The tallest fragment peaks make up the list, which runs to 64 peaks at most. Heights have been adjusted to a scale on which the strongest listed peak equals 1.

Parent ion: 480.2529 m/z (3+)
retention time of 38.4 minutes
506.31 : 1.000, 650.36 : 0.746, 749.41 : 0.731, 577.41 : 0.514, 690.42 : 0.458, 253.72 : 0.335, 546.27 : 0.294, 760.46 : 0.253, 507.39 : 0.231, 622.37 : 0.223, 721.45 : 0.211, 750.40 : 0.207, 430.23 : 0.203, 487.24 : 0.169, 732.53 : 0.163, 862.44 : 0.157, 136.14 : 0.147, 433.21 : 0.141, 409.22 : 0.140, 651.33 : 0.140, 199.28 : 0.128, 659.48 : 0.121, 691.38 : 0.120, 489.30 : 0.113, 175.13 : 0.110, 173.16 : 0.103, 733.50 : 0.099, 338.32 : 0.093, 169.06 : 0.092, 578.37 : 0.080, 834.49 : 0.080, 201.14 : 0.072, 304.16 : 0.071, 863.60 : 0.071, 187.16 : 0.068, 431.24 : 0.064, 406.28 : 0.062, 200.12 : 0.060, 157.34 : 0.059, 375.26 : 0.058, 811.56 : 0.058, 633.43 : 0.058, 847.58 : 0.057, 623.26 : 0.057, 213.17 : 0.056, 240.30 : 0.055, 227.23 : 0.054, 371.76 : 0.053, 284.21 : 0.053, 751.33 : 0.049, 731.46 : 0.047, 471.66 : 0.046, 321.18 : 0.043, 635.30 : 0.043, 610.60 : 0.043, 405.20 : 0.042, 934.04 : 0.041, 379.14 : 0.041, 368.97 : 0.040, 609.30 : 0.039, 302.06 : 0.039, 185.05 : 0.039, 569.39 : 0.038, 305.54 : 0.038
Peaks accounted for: 136.14 imm(Y); 175.13 y1; 253.72 y4^2+; 321.18 y2-NH3; 338.32 y2; 375.26 b7^2+; 409.22 y3; 430.23 b4; 431.24 b4 13C; 487.24 b5; 489.30 y4-NH3; 506.31 y4; 507.39 y4 13C; 577.41 y5; 578.37 y5 13C; 650.36 b6; 651.33 b6 13C; 690.42 y6; 691.38 y6 13C; 749.41 b7; 750.40 b7 13C; 862.44 b8; 863.60 b8 13C
Best match: RASDGYVLAPAYR - very strong
PTMs: none
Error: +0.3 ppm
Backbone bonds with an ion: 9 of 12

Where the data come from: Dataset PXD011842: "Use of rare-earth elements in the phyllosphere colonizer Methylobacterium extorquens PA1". Organism(s): Methylorubrum extorquens PA1. Recorded for this sample: strain: PA1; material: bacterial cells. Proteins were proteolysed with trypsin. Acquisition: HCD on Orbitrap Fusion. Expect fragment mass errors of up to 0.5 m/z.